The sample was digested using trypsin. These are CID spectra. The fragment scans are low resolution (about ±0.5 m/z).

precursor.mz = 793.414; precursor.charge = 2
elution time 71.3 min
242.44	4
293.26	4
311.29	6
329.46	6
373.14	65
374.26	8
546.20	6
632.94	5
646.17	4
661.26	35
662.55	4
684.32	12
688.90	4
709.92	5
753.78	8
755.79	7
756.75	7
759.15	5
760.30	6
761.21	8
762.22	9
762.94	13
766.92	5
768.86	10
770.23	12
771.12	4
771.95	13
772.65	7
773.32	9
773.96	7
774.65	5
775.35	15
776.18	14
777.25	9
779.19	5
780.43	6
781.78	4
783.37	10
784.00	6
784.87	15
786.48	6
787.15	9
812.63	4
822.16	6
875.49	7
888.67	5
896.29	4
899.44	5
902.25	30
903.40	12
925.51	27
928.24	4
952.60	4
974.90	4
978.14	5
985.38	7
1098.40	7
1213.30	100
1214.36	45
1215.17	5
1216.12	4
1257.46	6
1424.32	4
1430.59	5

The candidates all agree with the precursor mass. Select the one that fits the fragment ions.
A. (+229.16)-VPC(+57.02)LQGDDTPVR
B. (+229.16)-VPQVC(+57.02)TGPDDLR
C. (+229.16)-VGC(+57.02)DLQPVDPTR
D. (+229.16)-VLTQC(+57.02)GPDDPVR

C fits best.

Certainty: 0.99
Interpreted peaks:
373.14  y3
684.32  y6
925.51  y8
1257.46  y11
546.20  b3
661.26  b4
902.25  b6
1098.40  b8
374.26  y3 13C
903.40  b6 13C